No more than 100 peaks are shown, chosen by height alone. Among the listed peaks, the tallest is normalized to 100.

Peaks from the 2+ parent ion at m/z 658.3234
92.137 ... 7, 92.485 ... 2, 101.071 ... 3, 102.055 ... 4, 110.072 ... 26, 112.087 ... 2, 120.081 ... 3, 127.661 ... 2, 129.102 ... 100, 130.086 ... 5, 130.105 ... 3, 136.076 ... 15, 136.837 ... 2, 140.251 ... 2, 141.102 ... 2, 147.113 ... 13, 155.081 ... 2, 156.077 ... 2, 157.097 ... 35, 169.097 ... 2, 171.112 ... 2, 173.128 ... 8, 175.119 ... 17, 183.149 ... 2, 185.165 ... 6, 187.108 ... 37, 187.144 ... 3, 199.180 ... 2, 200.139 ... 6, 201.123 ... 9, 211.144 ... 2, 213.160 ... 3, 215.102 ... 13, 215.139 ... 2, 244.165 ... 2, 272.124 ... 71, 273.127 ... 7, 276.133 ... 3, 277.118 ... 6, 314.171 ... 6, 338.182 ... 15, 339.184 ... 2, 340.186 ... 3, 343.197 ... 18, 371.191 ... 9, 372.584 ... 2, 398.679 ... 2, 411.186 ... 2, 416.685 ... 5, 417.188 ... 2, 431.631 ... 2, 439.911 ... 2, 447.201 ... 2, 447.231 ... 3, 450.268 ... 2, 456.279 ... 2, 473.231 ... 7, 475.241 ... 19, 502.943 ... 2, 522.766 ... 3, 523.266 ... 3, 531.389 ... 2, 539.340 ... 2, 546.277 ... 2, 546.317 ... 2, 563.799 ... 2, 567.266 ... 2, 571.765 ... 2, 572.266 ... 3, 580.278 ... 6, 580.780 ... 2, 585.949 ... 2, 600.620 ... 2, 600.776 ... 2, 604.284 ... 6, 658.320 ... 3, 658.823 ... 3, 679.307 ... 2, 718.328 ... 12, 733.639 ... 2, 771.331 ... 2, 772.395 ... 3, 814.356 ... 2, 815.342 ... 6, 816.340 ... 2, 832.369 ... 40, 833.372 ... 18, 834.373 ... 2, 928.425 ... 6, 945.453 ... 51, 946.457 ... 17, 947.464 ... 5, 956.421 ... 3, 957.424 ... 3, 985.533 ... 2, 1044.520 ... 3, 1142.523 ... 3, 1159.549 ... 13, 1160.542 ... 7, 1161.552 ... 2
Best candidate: GVDVLNNEHYR (near certain, 99%)
Modifications: none | Chemical formula: C56H86N18O19 | Mass error: +0.4 ppm | Protein's organism: Roseburia intestinalis | Neutral mass: 1314.632 Da
Peak annotations:
175.119  y1
338.182  y2
475.241  y3
604.284  y4
718.328  y5
832.369  y6
416.685  y6(2+)
945.453  y7
473.231  y7(2+)
1044.520  y8
522.766  y8(2+)
1159.549  y9
580.278  y9(2+)
157.097  b2
272.124  b3
371.191  b4
814.356  y6-H2O
815.342  y6-NH3
928.425  y7-NH3
1142.523  y9-NH3
571.765  y9-NH3(2+)
129.102  a2
343.197  a4
658.320  prec(2+)
185.165  internal VL-CO
187.108  internal VD-CO
213.160  internal VL
215.102  internal VD
314.171  internal VDV
102.055  immonium E
110.072  immonium H
112.087  immonium R-NH3
136.076  immonium Y
130.105  a2 13C
273.127  b3 13C
339.184  y2 13C
417.188  y6(2+) 13C
523.266  y8(2+) 13C
572.266  y9-NH3(2+) 13C
580.780  y9(2+) 13C
658.823  prec(2+) 13C
816.340  y6-NH3 13C
833.372  y6 13C
834.373  y6 13C2
946.457  y7 13C
947.464  y7 13C2

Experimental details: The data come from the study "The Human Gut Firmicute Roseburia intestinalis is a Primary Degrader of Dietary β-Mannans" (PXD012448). Material from Roseburia intestinalis L1-82 was analysed. Experimental condition: strain: L1-82; genome: PRJNA30005; medium: YCFA with 0.5% acetylated galactoglucomannan; time: mid-exponential phase. Digestion of the proteins employed trypsin. Run on Q Exactive, fragmented with HCD.